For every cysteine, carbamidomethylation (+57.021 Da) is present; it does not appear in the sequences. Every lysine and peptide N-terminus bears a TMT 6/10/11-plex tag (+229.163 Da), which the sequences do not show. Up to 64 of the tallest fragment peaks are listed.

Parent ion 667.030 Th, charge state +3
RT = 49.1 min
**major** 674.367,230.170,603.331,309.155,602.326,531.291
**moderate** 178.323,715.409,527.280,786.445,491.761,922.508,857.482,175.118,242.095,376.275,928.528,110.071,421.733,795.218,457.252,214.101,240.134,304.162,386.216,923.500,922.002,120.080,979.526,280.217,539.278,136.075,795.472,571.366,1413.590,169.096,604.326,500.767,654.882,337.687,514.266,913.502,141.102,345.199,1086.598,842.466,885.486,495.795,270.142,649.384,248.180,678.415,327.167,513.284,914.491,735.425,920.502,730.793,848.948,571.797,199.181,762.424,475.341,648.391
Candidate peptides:
  SGASAAPAASAAAALAPSATR [99%]
PTMs: only the fixed ones | Formula: C81[13C]4H144N25[15N]O29 | Monoisotopic mass: 1998.0697 Da | Backbone bonds with an ion: 11 of 20 | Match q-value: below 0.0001 | Organism: Homo sapiens | Neutral mass: 1998.068 Da | Order taken from the database: S1-A5, P7-A8, S10-A11, P17-T20
Explained peaks:
* 175.118 = y1 +R
* 531.291 = y5
* 602.326 = y6 +A
* 715.409 = y7 +L
* 786.445 = y8 +A
* 857.482 = y9 +A
* 928.528 = y10 +A
* 1086.598 = y12 +SA
* 603.331 = b5
* 674.367 = b6 +A
* 842.466 = b8 +PA
* 913.502 = b9 +A
* 513.284 = y5-18
* 514.266 = y5-17
* 491.761 = y11-17^2
* 240.134 = internal AAP
* 327.167 = internal SAAP
* 230.170 = intact tag

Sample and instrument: The material is from Homo sapiens. Sample conditions: material: cultured cells. The proteins were cleaved with trypsin. Spectra from Orbitrap Fusion Lumos, fragmentation method HCD.